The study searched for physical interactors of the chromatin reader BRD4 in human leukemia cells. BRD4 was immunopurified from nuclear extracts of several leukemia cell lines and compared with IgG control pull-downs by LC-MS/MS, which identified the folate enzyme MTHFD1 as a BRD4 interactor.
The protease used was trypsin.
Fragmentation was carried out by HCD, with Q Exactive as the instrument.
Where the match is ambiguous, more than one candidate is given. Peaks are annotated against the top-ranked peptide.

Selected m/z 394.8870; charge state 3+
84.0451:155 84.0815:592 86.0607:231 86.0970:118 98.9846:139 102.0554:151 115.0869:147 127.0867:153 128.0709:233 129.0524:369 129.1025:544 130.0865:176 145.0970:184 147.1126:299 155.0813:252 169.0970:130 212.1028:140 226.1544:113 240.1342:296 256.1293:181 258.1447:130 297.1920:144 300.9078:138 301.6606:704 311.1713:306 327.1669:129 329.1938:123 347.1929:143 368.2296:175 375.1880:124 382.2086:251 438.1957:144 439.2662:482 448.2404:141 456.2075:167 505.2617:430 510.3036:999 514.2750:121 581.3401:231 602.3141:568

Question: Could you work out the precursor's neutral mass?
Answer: 1181.639 Da, i.e. (m/z − 1.00728) × 3.

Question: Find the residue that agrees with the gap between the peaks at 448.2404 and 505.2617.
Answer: Gap 57.0213: glycine (G), residue mass 57.0215.

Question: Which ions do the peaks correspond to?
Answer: imm(E-H2O) (84.0451), imm(K-NH3) (84.0815), imm(E) (102.0554), int PG-CO (127.0867), y1-H2O (129.1025), y1-NH3 (130.0865), y1 (147.1126), int PG (155.0813), int PA (169.0970), b2 (226.1544), int PAA (240.1342), int PGT (256.1293), y2-H2O (258.1447), b3 (297.1920), y6(2+) (301.6606), int PAAA (311.1713), int APGT (327.1669), y3 (347.1929), b4 (368.2296), int PAAAA (382.2086), b5 (439.2662), y4 (448.2404), int PGTAE (456.2075), y5 (505.2617), b6 (510.3036), b7 (581.3401), y6 (602.3141)

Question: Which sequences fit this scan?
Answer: KPAAAAAPGTAEK [0.99]

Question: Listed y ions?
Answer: y1, y3, y4, y5 and y6.

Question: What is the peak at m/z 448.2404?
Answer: Peak at m/z 448.2404, assigned y4: the last 4 residues (TAEK), charge 1+.

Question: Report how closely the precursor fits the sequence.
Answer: Computed m/z 394.8874, giving -1.1 ppm error.

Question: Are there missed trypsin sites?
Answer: None were missed.